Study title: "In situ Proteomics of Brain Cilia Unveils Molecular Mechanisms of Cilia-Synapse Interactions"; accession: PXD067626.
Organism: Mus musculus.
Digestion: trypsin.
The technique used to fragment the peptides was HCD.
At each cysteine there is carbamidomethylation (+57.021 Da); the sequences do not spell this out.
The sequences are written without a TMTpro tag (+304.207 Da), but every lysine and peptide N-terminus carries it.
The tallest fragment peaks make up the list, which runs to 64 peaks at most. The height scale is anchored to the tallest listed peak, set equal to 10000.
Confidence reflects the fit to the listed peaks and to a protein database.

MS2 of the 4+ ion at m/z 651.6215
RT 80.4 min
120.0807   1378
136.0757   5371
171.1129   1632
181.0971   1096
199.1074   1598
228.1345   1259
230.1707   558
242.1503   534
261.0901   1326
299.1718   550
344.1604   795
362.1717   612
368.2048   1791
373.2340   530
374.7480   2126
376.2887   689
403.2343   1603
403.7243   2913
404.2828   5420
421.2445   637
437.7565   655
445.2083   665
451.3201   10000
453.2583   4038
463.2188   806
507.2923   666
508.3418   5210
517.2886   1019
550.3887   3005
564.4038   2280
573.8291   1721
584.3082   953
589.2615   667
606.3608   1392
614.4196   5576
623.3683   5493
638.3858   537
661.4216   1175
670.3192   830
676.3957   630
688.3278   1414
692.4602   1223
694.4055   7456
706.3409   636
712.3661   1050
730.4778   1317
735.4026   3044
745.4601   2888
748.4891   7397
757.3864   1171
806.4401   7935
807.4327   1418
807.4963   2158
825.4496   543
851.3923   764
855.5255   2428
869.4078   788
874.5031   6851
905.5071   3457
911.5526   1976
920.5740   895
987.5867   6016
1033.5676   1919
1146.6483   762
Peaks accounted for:
451.3201	y1 +K
550.3887	y2 +V
748.4891	y4 +PT
374.7480	y4(2+)
911.5526	y5 +Y
404.2828	b1 +V
614.4196	b3 +PL
745.4601	b4 +M
874.5031	b5 +E
987.5867	b6 +L
730.4778	y4-H2O
376.2887	a1
171.1129	internal PT-CO
181.0971	internal PT-H2O
199.1074	internal PT
261.0901	internal ME
344.1604	internal PTY-H2O
362.1717	internal PTY
463.2188	internal PTYT
584.3082	internal PLMEL
136.0757	imm(Y)
Assignment: VPLMELPTYTGSVYPTVK
Estimated confidence: high
Modified residues: only the fixed ones; Theoretical neutral mass: 2602.4577 Da; Precursor error: -0.3 ppm; Backbone bonds with an ion: 9 of 17; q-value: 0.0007; Protein match: A-type potassium channel modulatory protein DPP6 (Dpp6, Q9Z218); Location: 262-279; Observed mass: 2602.457 Da